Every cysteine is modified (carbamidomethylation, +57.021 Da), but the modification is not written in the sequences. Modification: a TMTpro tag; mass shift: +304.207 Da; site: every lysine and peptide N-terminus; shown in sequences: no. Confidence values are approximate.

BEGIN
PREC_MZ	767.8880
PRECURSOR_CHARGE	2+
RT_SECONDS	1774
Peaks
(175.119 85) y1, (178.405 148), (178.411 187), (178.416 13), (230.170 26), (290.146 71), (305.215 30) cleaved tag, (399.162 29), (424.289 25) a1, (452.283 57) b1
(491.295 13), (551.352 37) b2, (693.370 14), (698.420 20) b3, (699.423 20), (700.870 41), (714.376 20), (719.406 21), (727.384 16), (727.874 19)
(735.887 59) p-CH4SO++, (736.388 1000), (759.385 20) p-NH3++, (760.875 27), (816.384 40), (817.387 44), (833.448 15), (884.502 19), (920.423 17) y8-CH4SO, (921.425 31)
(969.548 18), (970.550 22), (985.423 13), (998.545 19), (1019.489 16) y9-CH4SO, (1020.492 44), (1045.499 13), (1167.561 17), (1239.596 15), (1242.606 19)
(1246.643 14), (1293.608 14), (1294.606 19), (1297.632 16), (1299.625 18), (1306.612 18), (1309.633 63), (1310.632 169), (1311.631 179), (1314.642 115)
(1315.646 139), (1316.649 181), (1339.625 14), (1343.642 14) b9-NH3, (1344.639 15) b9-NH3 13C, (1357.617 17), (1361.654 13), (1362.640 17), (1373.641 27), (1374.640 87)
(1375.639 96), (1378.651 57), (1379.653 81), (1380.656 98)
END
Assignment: FVFGQNM(+15.99)SER (0.60) / WIDNPTVDDR (0.05) / other (0.35)
More than one sequence is compatible with the scan.
Precursor neutral mass: 1533.761 Da

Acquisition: Material from Homo sapiens was analysed. Recorded for this sample: strain: HCT116; material: cell lysate; extract: soluble fraction after 48-58 °C heat gradient; multiplexed treatments: water control, O-acetyl-ADP-ribose, ADP-ribose, nicotinamide, NAD, AMP (1 mM each). Proteins were subjected to digestion with trypsin. Instrument used: Orbitrap Fusion Lumos. Fragmentation used: HCD.